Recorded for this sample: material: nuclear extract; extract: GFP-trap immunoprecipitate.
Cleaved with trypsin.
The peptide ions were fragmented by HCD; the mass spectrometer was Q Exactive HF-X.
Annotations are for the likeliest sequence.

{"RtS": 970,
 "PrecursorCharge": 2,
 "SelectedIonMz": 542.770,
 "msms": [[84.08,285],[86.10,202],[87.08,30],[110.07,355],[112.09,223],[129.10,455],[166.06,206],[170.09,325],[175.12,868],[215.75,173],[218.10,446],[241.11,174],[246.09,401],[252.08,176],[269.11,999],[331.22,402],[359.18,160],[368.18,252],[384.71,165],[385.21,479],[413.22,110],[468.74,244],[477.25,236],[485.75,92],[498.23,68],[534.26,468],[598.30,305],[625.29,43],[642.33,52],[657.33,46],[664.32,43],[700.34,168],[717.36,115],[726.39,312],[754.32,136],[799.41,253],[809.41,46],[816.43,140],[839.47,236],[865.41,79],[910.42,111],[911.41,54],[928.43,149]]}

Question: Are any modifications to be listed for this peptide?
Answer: No modification to report.

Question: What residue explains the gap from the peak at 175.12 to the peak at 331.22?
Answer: The spacing comes out at 156.10. That corresponds to arginine (R), residue mass 156.10.

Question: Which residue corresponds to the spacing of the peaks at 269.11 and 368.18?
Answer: The separation is 99.07, consistent with valine (V) at residue mass 99.07.

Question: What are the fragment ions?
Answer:
| m/z | ion |
|---|---|
| 110.07 | immonium H |
| 112.09 | immonium R-NH3 |
| 175.12 | y1 |
| 241.11 | a2 |
| 269.11 | b2 |
| 331.22 | y2 |
| 368.18 | b3 |
| 468.74 | y7-NH3^2+ |
| 477.25 | y7^2+ |
| 534.26 | precursor-NH3^2+ |
| 700.34 | y5-NH3 |
| 717.36 | y5 |
| 754.32 | b6 |
| 799.41 | y6-NH3 |
| 816.43 | y6 |
| 910.42 | b7 |

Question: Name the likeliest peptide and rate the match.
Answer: MHVEQERR (prob. 99%)

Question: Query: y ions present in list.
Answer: y1, y2, y5, y6 and y7.

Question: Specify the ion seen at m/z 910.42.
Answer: Identity of m/z 910.42: b7 - the first 7 residues (MHVEQER), charge 1+.

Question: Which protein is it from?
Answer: Scaffold attachment factor B1 (Safb, D3YXK2), residues 695 to 702.